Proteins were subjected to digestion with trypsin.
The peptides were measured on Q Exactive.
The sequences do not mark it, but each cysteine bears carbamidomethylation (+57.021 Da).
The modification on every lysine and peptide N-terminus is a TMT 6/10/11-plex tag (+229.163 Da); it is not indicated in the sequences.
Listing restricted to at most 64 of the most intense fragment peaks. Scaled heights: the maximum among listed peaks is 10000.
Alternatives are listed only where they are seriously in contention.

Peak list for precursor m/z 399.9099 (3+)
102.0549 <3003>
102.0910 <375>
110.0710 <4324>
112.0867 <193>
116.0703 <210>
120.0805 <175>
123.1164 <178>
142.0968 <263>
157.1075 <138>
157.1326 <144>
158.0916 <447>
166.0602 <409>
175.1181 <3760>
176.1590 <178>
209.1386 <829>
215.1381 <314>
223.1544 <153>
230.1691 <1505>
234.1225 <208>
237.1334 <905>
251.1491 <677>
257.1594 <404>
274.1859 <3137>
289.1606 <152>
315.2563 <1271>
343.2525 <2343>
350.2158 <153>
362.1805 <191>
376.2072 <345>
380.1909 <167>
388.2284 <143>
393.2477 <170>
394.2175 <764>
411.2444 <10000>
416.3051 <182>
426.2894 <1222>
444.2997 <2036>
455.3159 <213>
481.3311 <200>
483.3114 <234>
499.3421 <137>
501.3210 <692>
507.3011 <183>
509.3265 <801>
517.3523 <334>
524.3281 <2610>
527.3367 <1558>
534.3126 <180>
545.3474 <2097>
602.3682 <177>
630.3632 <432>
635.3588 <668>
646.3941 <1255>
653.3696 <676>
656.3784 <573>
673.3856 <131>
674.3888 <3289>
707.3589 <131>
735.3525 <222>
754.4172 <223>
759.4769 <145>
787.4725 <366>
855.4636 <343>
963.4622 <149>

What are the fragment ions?
175.1181 [y(1)] | 274.1859 [y(2)] | 411.2444 [y(3)] | 524.3281 [y(4)] | 653.3696 [y(5)] | 754.4172 [y(6)] | 855.4636 [y(7)] | 343.2525 [b(1)] | 444.2997 [b(2)] | 545.3474 [b(3)] | 674.3888 [b(4)] | 787.4725 [b(5)] | 157.1075 [y(1)-H2O] | 158.0916 [y(1)-NH3] | 257.1594 [y(2)-NH3] | 394.2175 [y(3)-NH3] | 507.3011 [y(4)-NH3] | 635.3588 [y(5)-H2O] | 426.2894 [b(2)-H2O] | 527.3367 [b(3)-H2O] | 656.3784 [b(4)-H2O] | 315.2563 [a(1)] | 416.3051 [a(2)] | 517.3523 [a(3)] | 646.3941 [a(4)] | 759.4769 [a(5)] | 209.1386 [internal-HV-CO] | 223.1544 [internal-IH-CO] | 237.1334 [internal-HV] | 251.1491 [internal-IH] | 350.2158 [internal-IHV] | 362.1805 [internal-EIH-H2O] | 380.1909 [internal-EIH] | 102.0549 [immonium E] | 110.0710 [immonium H] | 112.0867 [immonium R-NH3] | 230.1691 [tag ion]

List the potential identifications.
1) ITTEIHVR - 99%